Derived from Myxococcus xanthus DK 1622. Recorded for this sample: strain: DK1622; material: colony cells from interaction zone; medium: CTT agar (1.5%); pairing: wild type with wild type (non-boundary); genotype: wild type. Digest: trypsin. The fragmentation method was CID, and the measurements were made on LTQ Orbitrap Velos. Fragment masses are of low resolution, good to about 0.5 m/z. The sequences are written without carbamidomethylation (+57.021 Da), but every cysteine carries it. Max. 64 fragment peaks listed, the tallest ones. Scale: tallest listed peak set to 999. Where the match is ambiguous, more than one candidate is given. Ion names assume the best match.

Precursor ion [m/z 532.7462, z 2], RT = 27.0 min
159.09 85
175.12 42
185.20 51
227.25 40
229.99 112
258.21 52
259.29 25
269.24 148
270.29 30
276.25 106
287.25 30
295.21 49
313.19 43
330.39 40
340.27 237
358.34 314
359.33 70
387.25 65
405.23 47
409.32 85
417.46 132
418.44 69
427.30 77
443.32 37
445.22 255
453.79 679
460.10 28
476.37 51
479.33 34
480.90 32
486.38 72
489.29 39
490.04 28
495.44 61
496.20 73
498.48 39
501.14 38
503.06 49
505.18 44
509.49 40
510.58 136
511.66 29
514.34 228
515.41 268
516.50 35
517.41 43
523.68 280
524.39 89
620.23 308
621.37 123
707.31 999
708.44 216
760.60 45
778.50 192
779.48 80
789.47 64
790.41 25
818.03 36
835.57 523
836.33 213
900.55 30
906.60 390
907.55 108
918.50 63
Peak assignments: 276.25 y2, 405.23 y3, 476.37 y4, 620.23 y6, 707.31 y7, 778.50 y8, 835.57 y9, 906.60 y10, 453.79 y10(2+), 159.09 b2, 229.99 b3, 287.25 b4, 358.34 b5, 445.22 b6, 789.47 b10, 918.50 b11, 258.21 y2-H2O, 387.25 y3-H2O, 409.32 y9-H2O(2+), 269.24 b4-H2O, 340.27 b5-H2O, 427.30 b6-H2O, 514.34 b7-H2O, 900.55 b11-H2O, 523.68 precursor-H2O(2+), 359.33 b5 isotope, 621.37 y6 isotope, 708.44 y7 isotope, 779.48 y8 isotope, 790.41 b10 isotope, 907.55 y10 isotope
Proposed sequence: SAAGASSGAEEK
Reliability: 99%
Also possible: -
Formula: C41H69N13O20 | Protein: Translation initiation factor IF-3 (infC, Q1DES4) | Residues: 210-221